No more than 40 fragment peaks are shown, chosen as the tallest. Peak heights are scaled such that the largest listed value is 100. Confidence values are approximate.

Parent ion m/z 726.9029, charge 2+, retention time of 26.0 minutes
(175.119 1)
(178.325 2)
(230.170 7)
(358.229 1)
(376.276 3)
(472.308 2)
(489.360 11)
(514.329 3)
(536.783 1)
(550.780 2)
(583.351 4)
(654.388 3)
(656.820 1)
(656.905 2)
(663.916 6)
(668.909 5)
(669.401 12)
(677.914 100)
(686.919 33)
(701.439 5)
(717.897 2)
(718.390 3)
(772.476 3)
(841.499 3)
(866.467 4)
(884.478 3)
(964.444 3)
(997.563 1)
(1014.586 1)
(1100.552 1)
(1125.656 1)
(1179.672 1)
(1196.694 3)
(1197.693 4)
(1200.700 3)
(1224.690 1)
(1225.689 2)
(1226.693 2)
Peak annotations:
230.170	intact tag
358.229	b1+
376.276	y1+
489.360	y2+
514.329	b2+
583.351	b3-H3PO4+
654.388	b4-H3PO4+
677.914	parent-H3PO4++
701.439	y4+
717.897	parent-H2O++
718.390	parent-NH3++
772.476	y5+
841.499	y6-H3PO4+
866.467	b6-H3PO4+
964.444	b6+
Candidates:
1. (tmt)-QRS(ph)APDLK(tmt) | 99%
Share of listed intensity explained: 63%
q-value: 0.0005
Protein: Kinesin-like protein KIF1C (Kif1c, O35071)
Protein's organism: Mus musculus
Order taken from the database: P5-D6

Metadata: In terms of species, the sample is from Mus musculus. Recorded for this sample: strain: C57BL/6J; material: quadriceps muscle; extract: TiO2 phosphopeptide enrichment (acetyl-lysine flow-through); sex: male; mixed groups: young, aged, aged + Corylin, pooled reference. The peptides result from digestion with trypsin. The instrument was Orbitrap Fusion Lumos.